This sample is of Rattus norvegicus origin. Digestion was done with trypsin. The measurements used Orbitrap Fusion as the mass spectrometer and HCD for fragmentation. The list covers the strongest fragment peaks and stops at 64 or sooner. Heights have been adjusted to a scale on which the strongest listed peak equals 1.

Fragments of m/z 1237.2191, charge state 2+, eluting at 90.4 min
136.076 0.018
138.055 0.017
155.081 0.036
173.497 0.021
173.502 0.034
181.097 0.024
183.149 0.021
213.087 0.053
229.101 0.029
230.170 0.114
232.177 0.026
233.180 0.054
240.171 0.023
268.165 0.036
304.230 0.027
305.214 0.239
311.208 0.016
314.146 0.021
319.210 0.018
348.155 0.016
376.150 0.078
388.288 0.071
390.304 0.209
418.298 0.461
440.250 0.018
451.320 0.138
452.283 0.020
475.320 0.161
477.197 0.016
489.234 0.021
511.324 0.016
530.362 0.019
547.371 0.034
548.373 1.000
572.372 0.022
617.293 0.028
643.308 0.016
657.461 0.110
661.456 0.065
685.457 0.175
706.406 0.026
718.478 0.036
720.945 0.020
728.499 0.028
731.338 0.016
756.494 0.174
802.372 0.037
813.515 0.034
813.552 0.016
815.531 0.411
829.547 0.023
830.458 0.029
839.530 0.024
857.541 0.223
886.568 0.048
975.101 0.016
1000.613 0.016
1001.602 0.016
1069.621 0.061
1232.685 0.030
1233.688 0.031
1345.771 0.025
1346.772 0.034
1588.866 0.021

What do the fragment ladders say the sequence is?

The precursor at m/z 1237.2191, charge 2+, has a neutral mass of 2472.424 Da.

From the C-terminus, the y series, with water plus one proton (19.018) as its origin:
y1 451.320: +432.302 = K(+304.21)
y2 548.373: +97.053 = P
y3 661.456: +113.083 = L/I
y4 718.478: +57.022 = G
y5 815.531: +97.053 = P
y6 886.568: +71.037 = A
y7 1000.613: +114.045 = N
Going from the last y ion to the whole peptide (MH+): 1472.82 = residues not identified by this step

For the b series, read from the N-terminus and start from a proton (1.007):
b1 418.298: +417.291 = L/I with the terminal +304.21
b2 475.320: +57.022 = G
b3 572.372: +97.052 = P
b4 685.457: +113.085 = L/I
b5 756.494: +71.037 = A
b6 857.541: +101.047 = T
b8 1069.621: +212.080 = a gap that could be D + P
b9 1232.685: +163.064 = Y
b10 1345.771: +113.086 = L/I

The complement of y 1000.613 lies 128.05 from b 1345.771: Q

That gives (tmtpro)-LGPLAT<212.080>YLQNAPGLPK(tmtpro); these steps do not settle the rest. Any L could be I.

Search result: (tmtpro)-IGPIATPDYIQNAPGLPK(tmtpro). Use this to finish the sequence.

212.080: PD, 212.080 by calculation
Calculated mass 2472.424 Da; observed 2472.424 Da.

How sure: 99%
Annotation: 136.076: immonium Y | 155.081: internal-GP | 213.087: internal-PD | 268.165: internal-GPI | 305.214: whole tag | 314.146: internal-QNA | 376.150: internal-PDY | 390.304: a1 | 418.298: b1 | 451.320: y1 | 475.320: b2 | 477.197: internal-TPDY | 489.234: internal-PDYI | 530.362: y2-H2O | 548.373: y2 | 572.372: b3 | 617.293: internal-PDYIQ | 657.461: a4 | 661.456: y3 | 685.457: b4 | 718.478: y4 | 728.499: a5 | 731.338: internal-PDYIQN | 756.494: b5 | 815.531: y5 | 829.547: a6 | 839.530: b6-H2O | 857.541: b6 | 886.568: y6 | 1000.613: y7 | 1069.621: b8 | 1232.685: b9 | 1233.688: b9 iso1 | 1345.771: b10 | 1346.772: b10 iso1